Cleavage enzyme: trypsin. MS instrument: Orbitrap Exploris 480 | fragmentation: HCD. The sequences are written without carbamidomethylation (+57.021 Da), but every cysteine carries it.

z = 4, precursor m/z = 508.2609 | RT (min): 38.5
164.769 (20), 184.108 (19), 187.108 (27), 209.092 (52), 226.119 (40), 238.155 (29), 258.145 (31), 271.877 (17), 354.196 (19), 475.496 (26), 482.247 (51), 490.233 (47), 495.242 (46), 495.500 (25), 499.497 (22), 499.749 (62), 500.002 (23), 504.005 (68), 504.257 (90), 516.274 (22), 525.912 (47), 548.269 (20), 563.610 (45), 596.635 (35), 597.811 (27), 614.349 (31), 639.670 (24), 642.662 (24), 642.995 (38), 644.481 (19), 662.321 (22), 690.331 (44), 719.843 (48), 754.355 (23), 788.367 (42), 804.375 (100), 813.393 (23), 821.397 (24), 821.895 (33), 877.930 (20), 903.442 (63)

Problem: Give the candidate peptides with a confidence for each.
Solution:
- NKVIHDEYKVNGDELEK: 0.99

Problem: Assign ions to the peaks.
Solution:
226.119 → b(2)-NH3
258.145 → y(2)-H2O
354.196 → b(6)^2+
504.005 → p-NH3^4+
504.257 → p-NH3^4+ iso1
516.274 → y(9)^2+
525.912 → y(13)^3+
563.610 → y(14)^3+
596.635 → y(15)^3+
597.811 → y(10)^2+
662.321 → y(11)^2+
690.331 → y(6)
719.843 → y(12)^2+
788.367 → y(13)^2+
804.375 → y(7)
821.397 → b(14)^2+
821.895 → b(14)^2+ iso1
877.930 → b(15)^2+
903.442 → y(8)

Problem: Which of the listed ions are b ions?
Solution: b6, b14 and b15.

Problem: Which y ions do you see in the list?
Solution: y6, y7, y8, y9, y10, y11, y12, y13, y14 and y15.

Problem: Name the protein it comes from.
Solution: Secretory-abundant heat soluble protein 1 (SAHS1, J7MFT5, Ramazzottius varieornatus), residues 134 to 150.